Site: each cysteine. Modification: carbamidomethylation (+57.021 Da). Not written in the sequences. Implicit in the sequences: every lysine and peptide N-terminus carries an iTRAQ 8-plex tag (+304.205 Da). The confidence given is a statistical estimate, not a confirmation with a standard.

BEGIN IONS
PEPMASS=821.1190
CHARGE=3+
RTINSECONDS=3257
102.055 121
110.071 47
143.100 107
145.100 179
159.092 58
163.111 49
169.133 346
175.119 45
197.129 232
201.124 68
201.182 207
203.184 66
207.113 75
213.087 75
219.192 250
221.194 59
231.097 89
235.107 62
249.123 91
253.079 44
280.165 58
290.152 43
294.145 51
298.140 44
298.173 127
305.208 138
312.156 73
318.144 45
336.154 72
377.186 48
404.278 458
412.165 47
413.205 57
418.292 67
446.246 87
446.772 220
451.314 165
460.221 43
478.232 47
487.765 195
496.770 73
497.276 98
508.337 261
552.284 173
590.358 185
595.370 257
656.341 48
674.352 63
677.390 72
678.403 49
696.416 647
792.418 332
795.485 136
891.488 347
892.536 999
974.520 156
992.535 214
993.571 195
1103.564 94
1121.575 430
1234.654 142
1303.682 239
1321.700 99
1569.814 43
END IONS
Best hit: VWSDVTELSFTPVTSGK
Chance of being right: 0.99
Mods: only the fixed ones; Explained intensity: 75%; Source protein: Matrix metalloproteinase 1 isoform 1 (C7M84_016657, A0A3R7Q0F5); Residues: 115-131
Ions assigned:
y1 451.314
y2 508.337
y3 595.370
y4 696.416
y5 795.485
y6 892.536
y6 2+ 446.772
y7 993.571
b1 404.278
b2 590.358
b3 677.390
b4 792.418
b5 891.488
b6 992.535
b7 1121.575
b8 1234.654
b9 1321.700
b11 1569.814
y4-H2O 678.403
b6-H2O 974.520
b7-H2O 1103.564
b9-H2O 1303.682
PV-CO internal 169.133
PV internal 197.129
VT internal 201.124
SF-CO internal 207.113
TE-H2O internal 213.087
TE internal 231.097
SF internal 235.107
FT internal 249.123
TPV-H2O internal 280.165
TPV internal 298.173
SFT-H2O internal 318.144
SFT internal 336.154
imm E 102.055
imm W 159.092

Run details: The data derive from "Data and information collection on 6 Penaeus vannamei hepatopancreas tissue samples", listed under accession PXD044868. organism=Penaeus vannamei. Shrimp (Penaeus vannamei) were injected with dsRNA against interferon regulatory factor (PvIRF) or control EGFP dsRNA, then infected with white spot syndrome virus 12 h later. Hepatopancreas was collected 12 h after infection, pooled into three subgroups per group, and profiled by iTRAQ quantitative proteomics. Proteolysis: trypsin. The experiment used Q Exactive HF as its mass spectrometer.